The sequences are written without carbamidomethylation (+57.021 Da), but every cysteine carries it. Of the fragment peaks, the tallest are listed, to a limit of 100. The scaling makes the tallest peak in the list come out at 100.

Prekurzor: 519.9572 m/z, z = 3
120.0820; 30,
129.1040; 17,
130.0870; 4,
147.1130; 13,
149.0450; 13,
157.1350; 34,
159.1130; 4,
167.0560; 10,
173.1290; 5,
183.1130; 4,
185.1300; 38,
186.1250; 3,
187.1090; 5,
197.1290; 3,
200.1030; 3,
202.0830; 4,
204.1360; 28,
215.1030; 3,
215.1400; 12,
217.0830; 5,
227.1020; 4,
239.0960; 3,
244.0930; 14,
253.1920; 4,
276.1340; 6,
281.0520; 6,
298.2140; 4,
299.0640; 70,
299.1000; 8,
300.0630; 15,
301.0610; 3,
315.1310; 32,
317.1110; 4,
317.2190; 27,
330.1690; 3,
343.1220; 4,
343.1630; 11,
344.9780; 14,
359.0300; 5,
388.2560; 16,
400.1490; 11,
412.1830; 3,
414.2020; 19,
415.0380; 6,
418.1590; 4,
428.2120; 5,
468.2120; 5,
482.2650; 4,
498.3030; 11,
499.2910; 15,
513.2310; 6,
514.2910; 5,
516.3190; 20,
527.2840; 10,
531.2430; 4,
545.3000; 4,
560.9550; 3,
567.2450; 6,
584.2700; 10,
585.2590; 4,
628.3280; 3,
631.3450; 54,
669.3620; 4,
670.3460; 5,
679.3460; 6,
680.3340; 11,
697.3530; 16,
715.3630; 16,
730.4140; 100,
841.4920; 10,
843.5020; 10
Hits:
1. IALTDNSIVDQALGK - firm
Mods: none; Chemical formula: C67H116N18O24; Theoretical neutral mass: 1556.8410 Da; Precursor error: +5.6 ppm; Explained intensity: 64%; Bonds covered: 13 of 14; Neutral mass: 1556.850 Da
Fragment annotation: 129.10 y1-18, 130.09 y1-17, 147.11 y1, 157.14 a2, 159.11 y3^2+, 185.13 b2, 186.13 y2-18, 187.11 y2-17, 197.13 int. LT-18, 200.10 int. QA, 202.08 int. NS, 204.14 y2, 215.10 int. VD, 215.14 int. LT, 217.08 int. TD, 244.09 int. DQ, 298.21 b3, 299.10 int. DNS-18, 315.13 int. DQA, 317.11 int. DNS, 317.22 y3, 330.17 int. LTD, 343.16 int. VDQ, 388.26 y4, 414.20 int. VDQA, 418.16 int. TDNS, 482.27 y14^3+, 499.29 y5-17, 514.29 b5, 516.32 y5, 628.33 b6, 631.35 y6, 697.35 b7-18, 715.36 b7, 730.41 y7, 843.50 y8

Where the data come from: Biological source: Arabidopsis thaliana. Sample conditions: strain: Col-0; genotype: wild type; material: seedlings (cotyledons); treatment: lincomycin; time: 6 days after sowing; extract: soluble protein fraction. Protein cleavage by trypsin. Which instrument? Q Exactive.